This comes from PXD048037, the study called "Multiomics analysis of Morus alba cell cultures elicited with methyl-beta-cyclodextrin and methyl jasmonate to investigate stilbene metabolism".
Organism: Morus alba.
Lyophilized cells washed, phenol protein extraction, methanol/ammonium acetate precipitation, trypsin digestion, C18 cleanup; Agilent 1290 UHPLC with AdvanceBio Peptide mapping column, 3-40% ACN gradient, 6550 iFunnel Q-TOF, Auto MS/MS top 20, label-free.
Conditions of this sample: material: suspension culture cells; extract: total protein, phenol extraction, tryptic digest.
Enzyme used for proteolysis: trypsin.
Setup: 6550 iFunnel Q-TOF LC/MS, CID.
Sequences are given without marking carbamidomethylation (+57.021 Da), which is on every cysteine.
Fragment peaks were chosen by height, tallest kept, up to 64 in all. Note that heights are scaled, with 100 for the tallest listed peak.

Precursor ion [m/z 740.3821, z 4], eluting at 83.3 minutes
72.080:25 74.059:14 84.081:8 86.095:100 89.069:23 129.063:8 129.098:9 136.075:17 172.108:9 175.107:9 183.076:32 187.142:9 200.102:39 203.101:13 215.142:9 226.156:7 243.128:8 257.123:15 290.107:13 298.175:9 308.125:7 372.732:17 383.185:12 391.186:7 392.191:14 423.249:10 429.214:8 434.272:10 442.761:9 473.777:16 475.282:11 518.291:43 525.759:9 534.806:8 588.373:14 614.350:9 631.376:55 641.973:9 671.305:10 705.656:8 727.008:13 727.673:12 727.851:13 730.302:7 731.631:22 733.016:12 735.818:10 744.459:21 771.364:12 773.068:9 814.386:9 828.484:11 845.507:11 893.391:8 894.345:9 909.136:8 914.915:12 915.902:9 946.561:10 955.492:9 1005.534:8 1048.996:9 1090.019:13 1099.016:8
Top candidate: AQGYSVGSSLVEEDKYDLATTLLEKAK[Carbamyl]
Probability: 0.20
Runners-up: AQGYSVGSSLVEEDKYDLATTLLEK[Carbamyl]AK (0.20)
Measured neutral mass: 2957.499 Da
Peak assignments (top candidate): [(86.095, "imm. L/I"), (631.376, "y5"), (518.291, "y4"), (200.102, "b2"), (183.076, "b2-NH3"), (72.080, "imm. V"), (744.459, "y6"), (372.732, "y6 2+"), (136.075, "imm. Y"), (473.777, "y8 2+"), (257.123, "b3"), (74.059, "imm. T"), (203.101, "int TT"), (914.915, "b17 2+"), (828.484, "y7-NH3"), (845.507, "y7"), (946.561, "y8"), (172.108, "a2"), (614.350, "y5-NH3"), (955.492, "y16 2+"), (175.107, "int TT-CO"), (1099.016, "b21-H2O 2+"), (84.081, "imm. K-NH3"), (308.125, "int GYS")]